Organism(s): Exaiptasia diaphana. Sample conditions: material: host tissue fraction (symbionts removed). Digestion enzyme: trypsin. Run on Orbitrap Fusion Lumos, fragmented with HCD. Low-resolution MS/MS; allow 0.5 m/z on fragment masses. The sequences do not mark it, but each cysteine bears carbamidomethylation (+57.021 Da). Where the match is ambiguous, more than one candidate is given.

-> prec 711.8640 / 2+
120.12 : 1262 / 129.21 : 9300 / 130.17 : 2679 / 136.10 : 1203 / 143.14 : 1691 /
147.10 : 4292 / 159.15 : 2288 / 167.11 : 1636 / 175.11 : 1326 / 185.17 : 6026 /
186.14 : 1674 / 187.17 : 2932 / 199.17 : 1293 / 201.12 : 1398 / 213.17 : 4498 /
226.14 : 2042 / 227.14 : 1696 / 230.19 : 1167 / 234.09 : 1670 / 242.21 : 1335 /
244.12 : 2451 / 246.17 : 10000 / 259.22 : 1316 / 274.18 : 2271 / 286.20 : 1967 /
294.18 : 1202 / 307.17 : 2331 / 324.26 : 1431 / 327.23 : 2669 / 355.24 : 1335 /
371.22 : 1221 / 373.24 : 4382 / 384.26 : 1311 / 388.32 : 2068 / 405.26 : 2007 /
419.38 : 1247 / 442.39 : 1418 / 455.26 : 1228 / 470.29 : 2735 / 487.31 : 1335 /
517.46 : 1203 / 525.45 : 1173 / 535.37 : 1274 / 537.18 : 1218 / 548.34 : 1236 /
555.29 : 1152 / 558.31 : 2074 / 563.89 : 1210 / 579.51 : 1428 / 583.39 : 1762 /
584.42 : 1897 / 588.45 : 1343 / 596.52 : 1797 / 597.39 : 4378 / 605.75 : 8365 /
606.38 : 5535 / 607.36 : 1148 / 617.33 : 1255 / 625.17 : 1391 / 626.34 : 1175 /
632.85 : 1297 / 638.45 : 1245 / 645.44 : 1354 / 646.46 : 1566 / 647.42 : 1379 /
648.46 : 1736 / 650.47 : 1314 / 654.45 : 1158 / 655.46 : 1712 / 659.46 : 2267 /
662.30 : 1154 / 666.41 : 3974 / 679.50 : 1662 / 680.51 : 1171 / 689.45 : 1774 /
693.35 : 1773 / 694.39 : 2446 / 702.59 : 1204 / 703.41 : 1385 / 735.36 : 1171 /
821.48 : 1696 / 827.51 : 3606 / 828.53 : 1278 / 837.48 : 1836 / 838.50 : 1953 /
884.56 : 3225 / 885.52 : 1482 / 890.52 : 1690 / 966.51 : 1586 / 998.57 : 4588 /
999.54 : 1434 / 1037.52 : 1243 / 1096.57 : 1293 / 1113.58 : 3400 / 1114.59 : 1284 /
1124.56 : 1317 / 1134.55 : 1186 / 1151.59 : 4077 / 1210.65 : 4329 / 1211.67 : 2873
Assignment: VIPDNGPATANPEK
Match confidence: 0.99
Alternatives: -
Intensity explained: 37%
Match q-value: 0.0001
Order not shown by the fragments: V1-I2, P12-E13
Fragment assignments: 147.10 [y1 +K] | 373.24 [y3 +PE] | 487.31 [y4 +N] | 558.31 [y5 +A] | 659.46 [y6 +T] | 827.51 [y8 +PA] | 884.56 [y9 +G] | 998.57 [y10 +N] | 1113.58 [y11 +D] | 1210.65 [y12 +P] | 605.75 [y12²⁺] | 213.17 [b2 +VI] | 596.52 [b6] | 693.35 [b7 +P] | 129.21 [y1-H2O] | 259.22 [y2-NH3] | 355.24 [y3-H2O] | 470.29 [y4-NH3] | 1096.57 [y11-NH3] | 185.17 [a2] | 828.53 [y8 iso1] | 885.52 [y9 iso1] | 999.54 [y10 iso1] | 1114.59 [y11 iso1] | 1211.67 [y12 iso1]